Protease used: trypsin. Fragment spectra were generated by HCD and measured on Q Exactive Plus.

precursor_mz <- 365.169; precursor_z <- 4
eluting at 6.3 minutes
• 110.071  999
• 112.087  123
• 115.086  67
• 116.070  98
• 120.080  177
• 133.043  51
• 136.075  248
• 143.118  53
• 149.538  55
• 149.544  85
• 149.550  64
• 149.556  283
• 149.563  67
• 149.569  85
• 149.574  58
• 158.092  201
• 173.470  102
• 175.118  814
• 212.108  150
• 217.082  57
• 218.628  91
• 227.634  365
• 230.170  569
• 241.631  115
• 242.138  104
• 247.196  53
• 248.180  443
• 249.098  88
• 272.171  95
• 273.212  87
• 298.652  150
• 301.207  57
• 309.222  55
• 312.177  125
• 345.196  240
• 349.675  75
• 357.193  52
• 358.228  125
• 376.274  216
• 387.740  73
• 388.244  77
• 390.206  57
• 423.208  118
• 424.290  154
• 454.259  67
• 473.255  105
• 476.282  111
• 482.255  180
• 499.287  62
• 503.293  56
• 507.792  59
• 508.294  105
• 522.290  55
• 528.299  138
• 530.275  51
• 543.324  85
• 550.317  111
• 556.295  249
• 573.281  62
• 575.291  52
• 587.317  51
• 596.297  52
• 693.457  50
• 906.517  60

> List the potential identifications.
[+229.1629]-DHNFC[+57.0215]DQHR, probability 98%

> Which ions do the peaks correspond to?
[(110.071, "H immonium"), (112.087, "R-NH3 immonium"), (120.080, "F immonium"), (133.043, "C(cam) immonium"), (158.092, "y1-NH3"), (175.118, "y1"), (212.108, "y3-NH3(2+)"), (230.170, "whole tag"), (241.631, "b2(2+)"), (298.652, "b3(2+)"), (312.177, "y2"), (345.196, "b1"), (423.208, "y3-NH3"), (454.259, "a2"), (482.255, "b2"), (596.297, "b3")]

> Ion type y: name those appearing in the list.
y1 and y2.

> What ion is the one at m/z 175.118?
The ion y1 gives the peak at m/z 175.118; it corresponds to the last residue (R), charge 1+.

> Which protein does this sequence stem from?
Uncharacterized protein (CTHT_0021350, G0S8D4, Chaetomium thermophilum), residues 77 to 85.